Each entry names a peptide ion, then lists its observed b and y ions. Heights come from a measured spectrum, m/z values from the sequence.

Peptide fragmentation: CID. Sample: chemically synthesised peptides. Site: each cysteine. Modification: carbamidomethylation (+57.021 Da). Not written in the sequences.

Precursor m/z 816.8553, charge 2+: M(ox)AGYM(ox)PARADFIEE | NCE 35
<pre>
- {276.101, 28} "b3"
- {277.103, 60} "y2"
- {390.187, 80} "y3"
- {439.165, 47} "b4"
- {440.214, 14} "y7++"
- {455.699, 8} "b8++"
- {491.218, 5} "b9++"
- {524.259, 11} "y9++"
- {537.255, 56} "y4"
- {548.731, 30} "b10++"
- {586.200, 207} "b5"
- {597.777, 23} "y10++"
- {622.265, 327} "b11++"
- {652.282, 22} "y5"
- {678.807, 456} "b12++"
- {679.308, 456} "y11++"
- {683.253, 24} "b6"
- {707.819, 28} "y12++"
- {723.320, 56} "y6"
- {743.329, 999} "b13++"
- {743.338, 999} "y13++"
- {754.290, 65} "b7"
- {879.421, 103} "y7"
- {910.391, 90} "b8"
- {950.458, 10} "y8"
- {981.428, 75} "b9"
- {1047.510, 492} "y9"
- {1096.455, 160} "b10"
- {1194.546, 145} "y10"
- {1243.523, 237} "b11"
- {1356.608, 433} "b12"
- {1357.609, 285} "y11"
- {1414.631, 68} "y12"
- {1485.650, 9} "b13"
- {1485.668, 9} "y13"
</pre>

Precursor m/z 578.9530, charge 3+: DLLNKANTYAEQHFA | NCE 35
<pre>
- {187.595, 4} "y3++"
- {229.118, 133} "b2"
- {237.123, 19} "y2"
- {251.624, 2} "y4++"
- {292.674, 1} "b5++"
- {316.145, 17} "y5++"
- {328.192, 4} "b6++"
- {342.202, 51} "b3"
- {374.182, 41} "y3"
- {385.214, 6} "b7++"
- {435.738, 30} "b8++"
- {456.245, 15} "b4"
- {483.719, 32} "y8++"
- {502.241, 79} "y4"
- {540.741, 68} "y9++"
- {552.788, 71} "b10++"
- {576.259, 1} "y10++"
- {584.340, 12} "b5"
- {617.309, 41} "b11++"
- {631.283, 217} "y5"
- {640.307, 33} "y11++"
- {655.377, 22} "b6"
- {681.338, 52} "b12++"
- {697.328, 323} "y12++"
- {702.321, 507} "y6"
- {749.868, 111} "b13++"
- {753.870, 999} "y13++"
- {769.420, 42} "b7"
- {810.412, 7} "y14++"
- {823.402, 83} "b14++"
- {865.384, 66} "y7"
- {870.468, 93} "b8"
- {966.432, 13} "y8"
- {1033.531, 27} "b9"
- {1080.474, 1} "y9"
- {1104.568, 9} "b10"
- {1151.512, 1} "y10"
- {1233.611, 1} "b11"
- {1279.607, 1} "y11"
- {1361.670, 1} "b12"
- {1393.650, 1} "y12"
</pre>

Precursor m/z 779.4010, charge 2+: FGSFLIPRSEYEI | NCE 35
<pre>
- {261.145, 9} "y2"
- {292.129, 11} "b3"
- {424.208, 10} "y3"
- {439.198, 10} "b4"
- {447.222, 1} "y7++"
- {503.279, 1} "b9++"
- {503.764, 1} "y8++"
- {552.282, 89} "b5"
- {553.250, 19} "y4"
- {560.306, 1} "y9++"
- {567.801, 3} "b10++"
- {633.840, 10} "y10++"
- {640.282, 13} "y5"
- {649.332, 20} "b11++"
- {665.366, 233} "b6"
- {677.356, 10} "y11++"
- {705.867, 3} "y12++"
- {713.854, 147} "b12++"
- {762.419, 69} "b7"
- {796.384, 17} "y6"
- {893.436, 999} "y7"
- {918.520, 17} "b8"
- {1005.552, 11} "b9"
- {1006.520, 248} "y8"
- {1119.604, 77} "y9"
- {1134.594, 44} "b10"
- {1266.673, 15} "y10"
- {1297.658, 55} "b11"
- {1353.705, 3} "y11"
- {1410.726, 2} "y12"
- {1426.700, 10} "b12"
</pre>

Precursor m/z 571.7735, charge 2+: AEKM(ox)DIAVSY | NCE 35
<pre>
- {182.081, 118} "y1"
- {201.087, 18} "b2"
- {269.113, 720} "y2"
- {296.126, 1} "b5++"
- {329.182, 15} "b3"
- {368.182, 67} "y3"
- {388.186, 13} "b7++"
- {437.721, 75} "b8++"
- {439.219, 120} "y4"
- {471.734, 9} "y8++"
- {476.217, 9} "b4"
- {481.237, 239} "b9++"
- {536.255, 14} "y9++"
- {552.303, 16} "y5"
- {591.244, 23} "b5"
- {667.330, 3} "y6"
- {704.328, 262} "b6"
- {775.365, 199} "b7"
- {814.365, 14} "y7"
- {874.434, 999} "b8"
- {942.460, 58} "y8"
- {961.466, 95} "b9"
- {1071.503, 1} "y9"
</pre>

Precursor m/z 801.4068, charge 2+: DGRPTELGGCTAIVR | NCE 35
<pre>
- {274.187, 6} "y2"
- {329.157, 40} "b3"
- {385.196, 2} "b7++"
- {387.271, 8} "y3"
- {413.706, 1} "b8++"
- {417.219, 1} "y8++"
- {426.210, 3} "b4"
- {442.217, 4} "b9++"
- {458.309, 6} "y4"
- {473.761, 2} "y9++"
- {522.232, 2} "b10++"
- {527.257, 9} "b5"
- {538.282, 1} "y10++"
- {559.356, 8} "y5"
- {572.756, 7} "b11++"
- {588.806, 1} "y11++"
- {608.275, 9} "b12++"
- {637.332, 22} "y12++"
- {656.300, 38} "b6"
- {664.817, 12} "b13++"
- {714.351, 4} "b14++"
- {715.383, 16} "y13++"
- {719.387, 10} "y6"
- {743.893, 999} "y14++"
- {769.384, 16} "b7"
- {776.408, 16} "y7"
- {826.405, 7} "b8"
- {833.430, 67} "y8"
- {883.427, 7} "b9"
- {946.514, 84} "y9"
- {1043.458, 5} "b10"
- {1075.556, 23} "y10"
- {1144.505, 10} "b11"
- {1176.604, 7} "y11"
- {1215.542, 26} "b12"
- {1273.657, 152} "y12"
- {1328.626, 16} "b13"
- {1427.695, 46} "b14"
- {1429.758, 1} "y13"
</pre>

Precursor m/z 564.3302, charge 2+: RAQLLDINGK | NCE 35
<pre>
- {204.134, 84} "y2"
- {228.146, 14} "b2"
- {273.648, 8} "y5++"
- {291.690, 1} "b5++"
- {318.177, 98} "y3"
- {330.190, 1} "y6++"
- {349.203, 4} "b6++"
- {356.204, 31} "b3"
- {386.732, 1} "y7++"
- {405.745, 6} "b7++"
- {431.261, 446} "y4"
- {450.761, 3} "y8++"
- {462.767, 6} "b8++"
- {469.288, 66} "b4"
- {486.280, 3} "y9++"
- {491.277, 47} "b9++"
- {546.288, 155} "y5"
- {582.372, 174} "b5"
- {659.372, 24} "y6"
- {697.399, 999} "b6"
- {772.456, 16} "y7"
- {810.483, 232} "b7"
- {900.515, 7} "y8"
- {924.526, 206} "b8"
- {971.552, 20} "y9"
- {981.548, 115} "b9"
</pre>

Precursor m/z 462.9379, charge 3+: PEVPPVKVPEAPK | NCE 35
<pre>
- {147.113, 21} "y1"
- {158.105, 3} "y3++"
- {222.626, 1} "y4++"
- {227.103, 365} "b2"
- {244.166, 91} "y2"
- {271.153, 100} "y5++"
- {315.203, 201} "y3"
- {320.687, 104} "y6++"
- {326.171, 235} "b3"
- {374.224, 50} "b7++"
- {384.734, 114} "y7++"
- {423.224, 103} "b4"
- {423.758, 470} "b8++"
- {434.269, 5} "y8++"
- {444.245, 26} "y4"
- {472.284, 8} "b9++"
- {482.795, 61} "y9++"
- {520.277, 57} "b5"
- {531.321, 993} "y10++"
- {536.805, 134} "b10++"
- {541.298, 999} "y5"
- {572.324, 136} "b11++"
- {580.856, 457} "y11++"
- {619.345, 445} "b6"
- {640.366, 319} "y6"
- {645.377, 280} "y12++"
- {747.440, 170} "b7"
- {768.461, 122} "y7"
- {846.508, 45} "b8"
- {867.530, 8} "y8"
- {943.561, 1} "b9"
- {964.583, 41} "y9"
- {1061.635, 1} "y10"
- {1072.604, 1} "b10"
- {1143.641, 4} "b11"
</pre>

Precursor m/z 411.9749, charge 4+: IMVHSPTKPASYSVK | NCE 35
<pre>
- {147.113, 7} "y1"
- {167.110, 1} "y3++"
- {241.133, 12} "b4++"
- {245.132, 75} "b2"
- {246.181, 12} "y2"
- {248.642, 5} "y4++"
- {284.649, 55} "b5++"
- {292.158, 1} "y5++"
- {293.836, 1} "y8+++"
- {298.834, 1} "b8+++"
- {331.185, 1} "b9+++"
- {333.176, 9} "b6++"
- {333.213, 9} "y3"
- {344.200, 1} "b3"
- {354.864, 4} "b10+++"
- {359.869, 58} "y10+++"
- {376.203, 82} "y7++"
- {383.874, 4} "b11+++"
- {388.880, 105} "y11+++"
- {434.566, 79} "y12+++"
- {438.229, 3} "b12+++"
- {440.250, 7} "y8++"
- {447.747, 2} "b8++"
- {467.239, 2} "b13+++"
- {467.589, 999} "y13+++"
- {481.259, 38} "b4"
- {496.273, 10} "b9++"
- {496.277, 10} "y4"
- {500.262, 20} "b14+++"
- {531.792, 1} "b10++"
- {539.301, 201} "y10++"
- {568.291, 10} "b5"
- {575.308, 8} "b11++"
- {582.817, 127} "y11++"
- {583.309, 127} "y5"
- {651.346, 51} "y12++"
- {654.346, 8} "y6"
- {665.344, 1} "b6"
- {700.880, 20} "y13++"
- {751.398, 37} "y7"
- {766.392, 1} "b7"
- {766.401, 1} "y14++"
- {879.493, 2} "y8"
- {894.487, 1} "b8"
- {980.541, 1} "y9"
- {1077.594, 1} "y10"
- {1164.626, 1} "y11"
</pre>

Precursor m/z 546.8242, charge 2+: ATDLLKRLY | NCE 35
<pre>
- {173.092, 37} "b2"
- {182.081, 35} "y1"
- {288.119, 312} "b3"
- {290.184, 5} "y4++"
- {295.165, 65} "y2"
- {321.695, 14} "b6++"
- {346.726, 48} "y5++"
- {399.745, 169} "b7++"
- {401.203, 226} "b4"
- {403.268, 500} "y6++"
- {451.266, 532} "y3"
- {456.287, 262} "b8++"
- {460.782, 719} "y7++"
- {511.306, 436} "y8++"
- {514.287, 141} "b5"
- {579.361, 999} "y4"
- {642.382, 18} "b6"
- {692.445, 757} "y5"
- {798.483, 135} "b7"
- {805.529, 224} "y6"
- {911.567, 32} "b8"
- {920.556, 266} "y7"
- {1021.604, 7} "y8"
</pre>

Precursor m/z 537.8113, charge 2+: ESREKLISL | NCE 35
<pre>
- {217.082, 9} "b2"
- {219.134, 394} "y2"
- {287.202, 6} "y5++"
- {332.218, 87} "y3"
- {351.723, 8} "y6++"
- {372.206, 95} "b6++"
- {373.183, 36} "b3"
- {428.748, 545} "b7++"
- {429.774, 33} "y7++"
- {445.302, 45} "y4"
- {472.264, 427} "b8++"
- {473.290, 999} "y8++"
- {502.226, 66} "b4"
- {573.397, 37} "y5"
- {630.321, 206} "b5"
- {702.440, 27} "y6"
- {743.405, 278} "b6"
- {856.489, 636} "b7"
- {858.541, 23} "y7"
- {943.521, 32} "b8"
- {945.573, 8} "y8"
</pre>

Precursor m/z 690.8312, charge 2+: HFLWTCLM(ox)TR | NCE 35
<pre>
- {276.167, 22} "y2"
- {285.135, 477} "b2"
- {343.176, 7} "b5++"
- {398.219, 128} "b3"
- {399.186, 25} "y6++"
- {423.192, 33} "b6++"
- {423.202, 33} "y3"
- {492.225, 28} "y7++"
- {536.286, 43} "y4"
- {553.252, 18} "b8++"
- {584.298, 147} "b4"
- {622.302, 22} "y9++"
- {696.317, 28} "y5"
- {797.364, 352} "y6"
- {845.376, 28} "b6"
- {958.460, 35} "b7"
- {983.444, 573} "y7"
- {1096.528, 999} "y8"
- {1105.496, 29} "b8"
- {1206.543, 22} "b9"
- {1243.596, 195} "y9"
</pre>

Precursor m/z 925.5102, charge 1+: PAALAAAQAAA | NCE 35
<pre>
- {353.218, 35} "b4"
- {360.188, 2} "y4"
- {424.255, 89} "b5"
- {431.225, 2} "y5"
- {495.293, 229} "b6"
- {502.262, 12} "y6"
- {566.330, 345} "b7"
- {573.299, 14} "y7"
- {686.383, 17} "y8"
- {694.388, 495} "b8"
- {757.420, 12} "y9"
- {765.425, 999} "b9"
- {828.457, 1} "y10"
- {836.462, 945} "b10"
</pre>